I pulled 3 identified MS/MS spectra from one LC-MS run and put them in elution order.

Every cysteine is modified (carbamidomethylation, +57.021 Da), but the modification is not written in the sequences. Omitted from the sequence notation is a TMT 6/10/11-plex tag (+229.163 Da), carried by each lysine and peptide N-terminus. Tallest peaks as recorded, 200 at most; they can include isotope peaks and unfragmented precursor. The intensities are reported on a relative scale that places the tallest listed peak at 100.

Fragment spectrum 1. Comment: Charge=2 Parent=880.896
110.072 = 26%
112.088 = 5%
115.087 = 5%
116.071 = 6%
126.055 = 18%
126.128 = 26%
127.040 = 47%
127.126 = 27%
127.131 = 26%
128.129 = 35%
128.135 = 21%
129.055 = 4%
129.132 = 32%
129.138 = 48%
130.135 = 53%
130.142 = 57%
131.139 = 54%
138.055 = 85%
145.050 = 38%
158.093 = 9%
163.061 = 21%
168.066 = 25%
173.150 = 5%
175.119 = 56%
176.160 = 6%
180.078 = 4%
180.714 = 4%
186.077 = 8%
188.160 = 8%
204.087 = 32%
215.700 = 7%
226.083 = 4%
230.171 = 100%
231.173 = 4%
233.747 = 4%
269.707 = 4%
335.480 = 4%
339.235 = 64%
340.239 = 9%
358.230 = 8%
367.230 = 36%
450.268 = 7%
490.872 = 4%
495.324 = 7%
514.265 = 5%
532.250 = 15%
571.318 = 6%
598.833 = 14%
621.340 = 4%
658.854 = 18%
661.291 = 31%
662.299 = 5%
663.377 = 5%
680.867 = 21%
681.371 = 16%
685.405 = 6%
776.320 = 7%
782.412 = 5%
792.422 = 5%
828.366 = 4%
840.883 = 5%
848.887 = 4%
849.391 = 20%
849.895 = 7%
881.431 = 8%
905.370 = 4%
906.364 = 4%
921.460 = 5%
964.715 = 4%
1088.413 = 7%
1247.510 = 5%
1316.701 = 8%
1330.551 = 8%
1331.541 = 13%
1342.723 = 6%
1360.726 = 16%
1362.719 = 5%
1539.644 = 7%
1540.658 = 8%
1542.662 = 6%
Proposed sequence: HM[Oxidation]VNEEDENQDR, probability 99%
Precursor neutral mass: 1759.777 Da
Order not fixed by the main ion series: V3-E5, N9-D11
Interpreted peaks: Imm-H at 110.072 | Imm-R-NH3 at 112.088 | reporter at 126.128 | reporter at 127.126 | reporter at 127.131 | reporter at 128.129 | reporter at 128.135 | reporter at 129.132 | reporter at 129.138 | reporter at 130.135 | reporter at 130.142 | reporter at 131.139 | y1-NH3 at 158.093 | y1 at 175.119 | tag ion at 230.171 | tag ion isotope at 231.173 | a1 at 339.235 | a1 isotope at 340.239 | b1 at 367.230 | b2-CH4SO at 450.268 | b2 at 514.265 | y4 at 532.250 | y5 at 661.291 | y5 isotope at 662.299 | b4-CH4SO at 663.377 | y6 at 776.320 | b5-CH4SO at 792.422 | prec-CH4SO^2 at 848.887 | y7 at 905.370 | b6-CH4SO at 921.460 | y10 at 1247.510 | y11-CH4SO at 1330.551

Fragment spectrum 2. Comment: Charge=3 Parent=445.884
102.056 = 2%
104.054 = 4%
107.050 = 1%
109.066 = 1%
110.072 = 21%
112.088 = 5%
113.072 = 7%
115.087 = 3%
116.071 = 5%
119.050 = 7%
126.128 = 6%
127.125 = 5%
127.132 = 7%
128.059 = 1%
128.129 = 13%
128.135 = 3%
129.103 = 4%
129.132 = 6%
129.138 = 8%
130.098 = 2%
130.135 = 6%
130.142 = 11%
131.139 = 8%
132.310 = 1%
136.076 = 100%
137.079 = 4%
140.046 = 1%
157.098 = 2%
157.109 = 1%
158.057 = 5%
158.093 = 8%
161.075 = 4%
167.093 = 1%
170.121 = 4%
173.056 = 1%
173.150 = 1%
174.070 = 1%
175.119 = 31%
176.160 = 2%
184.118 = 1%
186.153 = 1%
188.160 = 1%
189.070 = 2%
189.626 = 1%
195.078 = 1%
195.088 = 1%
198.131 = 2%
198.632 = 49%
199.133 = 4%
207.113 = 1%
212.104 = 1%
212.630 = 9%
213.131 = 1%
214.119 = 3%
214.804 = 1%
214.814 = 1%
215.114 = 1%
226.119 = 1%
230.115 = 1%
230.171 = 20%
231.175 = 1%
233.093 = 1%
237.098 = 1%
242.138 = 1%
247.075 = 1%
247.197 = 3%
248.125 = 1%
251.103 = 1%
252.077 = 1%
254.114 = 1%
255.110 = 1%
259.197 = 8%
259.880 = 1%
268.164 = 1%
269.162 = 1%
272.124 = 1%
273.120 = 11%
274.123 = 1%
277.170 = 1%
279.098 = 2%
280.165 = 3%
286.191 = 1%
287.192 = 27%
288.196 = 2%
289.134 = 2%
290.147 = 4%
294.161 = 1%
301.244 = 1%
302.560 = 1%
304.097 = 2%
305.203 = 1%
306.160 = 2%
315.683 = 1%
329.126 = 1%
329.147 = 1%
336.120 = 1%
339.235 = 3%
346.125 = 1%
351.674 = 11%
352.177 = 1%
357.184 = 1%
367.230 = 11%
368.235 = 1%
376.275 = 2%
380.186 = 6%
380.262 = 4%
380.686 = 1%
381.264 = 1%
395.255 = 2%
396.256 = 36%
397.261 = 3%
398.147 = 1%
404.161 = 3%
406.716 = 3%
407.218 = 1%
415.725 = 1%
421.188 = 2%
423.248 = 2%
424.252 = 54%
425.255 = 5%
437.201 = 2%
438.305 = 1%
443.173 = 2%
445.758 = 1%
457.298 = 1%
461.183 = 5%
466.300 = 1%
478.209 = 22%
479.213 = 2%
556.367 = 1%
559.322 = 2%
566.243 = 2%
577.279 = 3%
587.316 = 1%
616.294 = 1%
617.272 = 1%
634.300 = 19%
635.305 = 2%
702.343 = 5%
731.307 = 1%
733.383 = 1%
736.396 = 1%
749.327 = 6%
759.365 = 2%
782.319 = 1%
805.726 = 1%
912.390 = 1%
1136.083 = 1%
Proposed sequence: GHYDGVGMDR, probability 99%
Precursor neutral mass: 1334.630 Da
Order not fixed by the main ion series: none
Interpreted peaks: Imm-M at 104.054 | Imm-H at 110.072 | Imm-R-NH3 at 112.088 | reporter at 126.128 | reporter at 127.125 | reporter at 127.132 | reporter at 128.129 | reporter at 128.135 | int. GV-CO at 129.103 | reporter at 129.132 | reporter at 129.138 | reporter at 130.135 | reporter at 130.142 | reporter at 131.139 | Imm-Y at 136.076 | Imm-Y isotope at 137.079 | int. GV at 157.098 | y1-H2O at 157.109 | y1-NH3 at 158.093 | int. GM-CO at 161.075 | int. DG at 173.056 | y1 at 175.119 | int. GM at 189.070 | b2^2 at 212.630 | b2^2 isotope at 213.131 | int. GVG at 214.119 | tag ion at 230.171 | tag ion isotope at 231.175 | int. MD at 247.075 | int. YD-CO at 251.103 | a1 at 259.197 | int. DGV at 272.124 | y2-NH3 at 273.120 | y2-NH3 isotope at 274.123 | int. YD at 279.098 | b1 at 287.192 | b1 isotope at 288.196 | y2 at 290.147 | b3^2 at 294.161 | int. GMD at 304.097 | int. DGVG at 329.147 | int. YDG at 336.120 | b4^2 at 351.674 | b4^2 isotope at 352.177 | b5^2 at 380.186 | b5^2 isotope at 380.686 | a2 at 396.256 | a2 isotope at 397.261 | y3-NH3 at 404.161 | y3 at 421.188 | b2 at 424.252 | b2 isotope at 425.255 | y4-NH3 at 461.183 | y4 at 478.209 | y4 isotope at 479.213 | a3 at 559.322 | y5 at 577.279 | b3 at 587.316 | y6-H2O at 616.294 | y6-NH3 at 617.272 | y6 at 634.300 | y6 isotope at 635.305 | b4 at 702.343 | y7 at 749.327 | b5 at 759.365 | y8 at 912.390

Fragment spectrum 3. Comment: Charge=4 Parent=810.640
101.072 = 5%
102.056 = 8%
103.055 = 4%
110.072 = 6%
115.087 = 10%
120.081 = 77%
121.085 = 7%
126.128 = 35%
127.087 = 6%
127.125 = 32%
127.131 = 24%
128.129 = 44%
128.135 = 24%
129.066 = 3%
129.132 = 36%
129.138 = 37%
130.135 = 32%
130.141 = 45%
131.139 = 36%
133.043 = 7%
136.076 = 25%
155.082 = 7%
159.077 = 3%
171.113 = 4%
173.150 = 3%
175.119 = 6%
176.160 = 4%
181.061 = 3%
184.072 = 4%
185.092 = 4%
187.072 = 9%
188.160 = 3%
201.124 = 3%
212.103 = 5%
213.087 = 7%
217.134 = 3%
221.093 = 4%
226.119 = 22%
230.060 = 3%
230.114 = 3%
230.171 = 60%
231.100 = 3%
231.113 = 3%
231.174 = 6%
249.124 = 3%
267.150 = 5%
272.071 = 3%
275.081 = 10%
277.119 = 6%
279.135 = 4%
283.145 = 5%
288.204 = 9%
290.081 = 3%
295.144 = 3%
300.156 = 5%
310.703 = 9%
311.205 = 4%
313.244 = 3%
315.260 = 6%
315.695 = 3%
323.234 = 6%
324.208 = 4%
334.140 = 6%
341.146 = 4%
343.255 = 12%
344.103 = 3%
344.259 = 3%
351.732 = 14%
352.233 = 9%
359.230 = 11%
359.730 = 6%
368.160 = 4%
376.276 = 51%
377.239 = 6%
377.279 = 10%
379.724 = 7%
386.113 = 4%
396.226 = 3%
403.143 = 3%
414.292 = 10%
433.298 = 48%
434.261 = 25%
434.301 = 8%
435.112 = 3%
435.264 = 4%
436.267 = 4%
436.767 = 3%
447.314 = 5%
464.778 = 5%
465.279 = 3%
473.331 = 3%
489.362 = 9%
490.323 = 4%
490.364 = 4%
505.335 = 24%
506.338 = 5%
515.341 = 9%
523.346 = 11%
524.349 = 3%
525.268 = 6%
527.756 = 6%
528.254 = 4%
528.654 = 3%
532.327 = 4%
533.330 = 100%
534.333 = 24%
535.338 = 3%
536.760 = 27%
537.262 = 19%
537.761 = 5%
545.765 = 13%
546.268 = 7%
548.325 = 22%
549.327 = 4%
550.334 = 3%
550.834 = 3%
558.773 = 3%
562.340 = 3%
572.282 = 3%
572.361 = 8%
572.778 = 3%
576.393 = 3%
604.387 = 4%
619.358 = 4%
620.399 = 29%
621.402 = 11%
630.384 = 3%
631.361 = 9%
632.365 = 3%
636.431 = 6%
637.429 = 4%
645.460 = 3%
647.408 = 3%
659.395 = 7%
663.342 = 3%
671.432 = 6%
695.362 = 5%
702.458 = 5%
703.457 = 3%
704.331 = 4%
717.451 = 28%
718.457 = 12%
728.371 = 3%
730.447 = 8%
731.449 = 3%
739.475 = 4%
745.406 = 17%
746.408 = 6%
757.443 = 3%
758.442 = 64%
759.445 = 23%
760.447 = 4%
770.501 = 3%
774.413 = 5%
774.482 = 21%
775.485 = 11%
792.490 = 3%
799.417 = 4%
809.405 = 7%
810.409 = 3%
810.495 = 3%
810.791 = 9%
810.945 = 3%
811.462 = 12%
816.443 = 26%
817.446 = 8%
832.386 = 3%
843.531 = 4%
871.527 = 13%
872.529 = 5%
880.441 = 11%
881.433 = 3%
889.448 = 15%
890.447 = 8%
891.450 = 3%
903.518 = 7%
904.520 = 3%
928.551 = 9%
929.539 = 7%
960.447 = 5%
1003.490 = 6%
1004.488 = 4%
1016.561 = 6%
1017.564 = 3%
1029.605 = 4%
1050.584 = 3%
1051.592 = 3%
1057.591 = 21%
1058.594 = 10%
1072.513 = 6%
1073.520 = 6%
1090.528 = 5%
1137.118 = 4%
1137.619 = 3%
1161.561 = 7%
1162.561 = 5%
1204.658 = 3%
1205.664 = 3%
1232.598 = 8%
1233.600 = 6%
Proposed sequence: FGVPQIGEFYGATECNCSIANM[Oxidation]DGK, probability 99%
Precursor neutral mass: 3238.531 Da
Order not fixed by the main ion series: Y10-I19, A20-N21
Interpreted peaks: Imm-Q at 101.072 | Imm-E at 102.056 | Imm-F at 120.081 | Imm-F isotope at 121.085 | reporter at 126.128 | reporter at 127.125 | reporter at 127.131 | reporter at 128.129 | reporter at 128.135 | int. GA at 129.066 | reporter at 129.132 | reporter at 129.138 | reporter at 130.135 | reporter at 130.141 | reporter at 131.139 | Imm-C(cam) at 133.043 | Imm-Y at 136.076 | int. GE-CO at 159.077 | int. IG at 171.113 | int. GE at 187.072 | int. SI at 201.124 | int. GAT-H2O at 212.103 | int. TE-H2O at 213.087 | int. YG at 221.093 | int. PQ at 226.119 | int. GAT at 230.114 | tag ion at 230.171 | int. TE at 231.100 | tag ion isotope at 231.174 | int. EF-CO at 249.124 | int. EC-H2O at 272.071 | int. CN at 275.081 | int. EF at 277.119 | int. EC at 290.081 | int. IGE at 300.156 | int. GEF at 334.140 | int. FYG at 368.160 | y1 at 376.276 | b1 at 377.239 | y1 isotope at 377.279 | int. PQIG at 396.226 | y2 at 433.298 | b2 at 434.261 | y2 isotope at 434.301 | int. CNC at 435.112 | b2 isotope at 435.264 | a3 at 505.335 | a3 isotope at 506.338 | int. PQIGE at 525.268 | b3 at 533.330 | b3 isotope at 534.333 | b3 2nd isotope at 535.338 | y3 at 548.325 | y3 isotope at 549.327 | y3 2nd isotope at 550.334 | b4 at 630.384 | y4-CH4SO at 631.361 | y4-CH4SO isotope at 632.365 | y4 at 695.362 | a5 at 730.447 | a5 isotope at 731.449 | y5-CH4SO at 745.406 | y5-CH4SO isotope at 746.408 | b5 at 758.442 | b5 isotope at 759.445 | b5 2nd isotope at 760.447 | y6-CH4SO at 816.443 | y6-CH4SO isotope at 817.446 | a6 at 843.531 | b6 at 871.527 | b6 isotope at 872.529 | y6 at 880.441 | b7 at 928.551 | y8-CH4SO at 1016.561 | y8-CH4SO isotope at 1017.564 | b8 at 1057.591 | b8 isotope at 1058.594 | b9 at 1204.658 | b9 isotope at 1205.664

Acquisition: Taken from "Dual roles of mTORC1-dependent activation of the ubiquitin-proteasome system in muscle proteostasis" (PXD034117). The sample was sourced from Mus musculus. Conditions of this sample: material: skeletal muscle. Proteins were digested with trypsin. Spectra from Q Exactive HF.